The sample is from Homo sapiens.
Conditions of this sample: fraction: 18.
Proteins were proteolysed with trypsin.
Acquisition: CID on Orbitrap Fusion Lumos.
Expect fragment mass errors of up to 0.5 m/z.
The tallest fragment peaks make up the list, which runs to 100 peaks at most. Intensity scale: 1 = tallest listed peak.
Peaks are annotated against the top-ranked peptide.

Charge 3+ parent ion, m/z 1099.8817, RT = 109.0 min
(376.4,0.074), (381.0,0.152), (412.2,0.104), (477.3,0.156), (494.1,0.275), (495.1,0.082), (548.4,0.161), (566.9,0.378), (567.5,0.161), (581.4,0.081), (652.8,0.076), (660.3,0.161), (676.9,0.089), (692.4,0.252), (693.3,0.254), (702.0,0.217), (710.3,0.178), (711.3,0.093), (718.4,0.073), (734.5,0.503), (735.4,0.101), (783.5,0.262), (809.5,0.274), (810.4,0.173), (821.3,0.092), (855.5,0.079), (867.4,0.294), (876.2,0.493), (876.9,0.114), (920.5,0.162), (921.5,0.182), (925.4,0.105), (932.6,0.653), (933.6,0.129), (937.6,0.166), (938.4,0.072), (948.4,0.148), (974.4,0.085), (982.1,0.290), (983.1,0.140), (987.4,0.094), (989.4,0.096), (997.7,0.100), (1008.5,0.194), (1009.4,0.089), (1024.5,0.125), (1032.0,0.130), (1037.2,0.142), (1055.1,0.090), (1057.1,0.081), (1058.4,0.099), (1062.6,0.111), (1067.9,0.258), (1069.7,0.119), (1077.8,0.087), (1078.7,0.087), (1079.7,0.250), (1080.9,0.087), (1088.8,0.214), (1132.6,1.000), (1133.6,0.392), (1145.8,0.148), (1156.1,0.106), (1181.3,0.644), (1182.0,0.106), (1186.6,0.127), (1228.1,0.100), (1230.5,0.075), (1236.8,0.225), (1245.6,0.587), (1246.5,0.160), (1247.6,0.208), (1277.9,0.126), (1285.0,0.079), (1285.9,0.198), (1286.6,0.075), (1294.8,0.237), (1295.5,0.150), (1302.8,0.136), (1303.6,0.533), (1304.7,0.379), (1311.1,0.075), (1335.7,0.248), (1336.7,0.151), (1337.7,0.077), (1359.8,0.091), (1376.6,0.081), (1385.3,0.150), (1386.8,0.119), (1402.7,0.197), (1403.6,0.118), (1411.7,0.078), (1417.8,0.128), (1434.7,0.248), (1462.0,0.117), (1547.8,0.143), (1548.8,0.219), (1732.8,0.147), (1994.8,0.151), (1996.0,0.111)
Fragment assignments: 376.4 -> y1; 381.0 -> b1; 477.3 -> y2; 494.1 -> b2; 495.1 -> b2 13C; 548.4 -> y3; 566.9 -> y9++; 581.4 -> b3; 652.8 -> y11++; 692.4 -> b4-H2O; 702.0 -> y12++; 710.3 -> b4; 711.3 -> b4 13C; 734.5 -> y5; 735.4 -> y5 13C; 783.5 -> y13++; 809.5 -> b5; 810.4 -> b5 13C; 876.2 -> y15++; 920.5 -> y7; 932.6 -> y16++; 937.6 -> b6; 938.4 -> b6 13C; 948.4 -> b15++; 982.1 -> y17++; 1008.5 -> b7; 1009.4 -> b7 13C; 1032.0 -> y18++; 1088.8 -> y19++; 1132.6 -> y9; 1133.6 -> y9 13C; 1145.8 -> y20++; 1181.3 -> y21++; 1245.6 -> y22++; 1286.6 -> y11-NH3; 1294.8 -> y23++; 1303.6 -> y11; 1304.7 -> y11 13C; 1311.1 -> b23++; 1335.7 -> b10; 1336.7 -> b10 13C; 1402.7 -> y12 or y25++; 1411.7 -> b25++; 1417.8 -> b11-NH3; 1434.7 -> b11; 1462.0 -> b26++; 1547.8 -> b12; 1732.8 -> b14
Rank 1: [+229.1629]-C[+47.9847]ISEVQANNVVLGQYVGNPDGEGEATK[+229.1629]
Confidence: fairly high
Monoisotopic mass: 3296.6236 Da
Error: -0.1 ppm
Explained intensity: 63%
Bond coverage: 22 of 26
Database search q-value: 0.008
Protein match: Glucose-6-phosphate 1-dehydrogenase (G6PD, P11413)
Protein positions: 294-320
Taxon: Homo sapiens
Order taken from the database: G13-Q14, G17-N18, P19-D20, G21-E22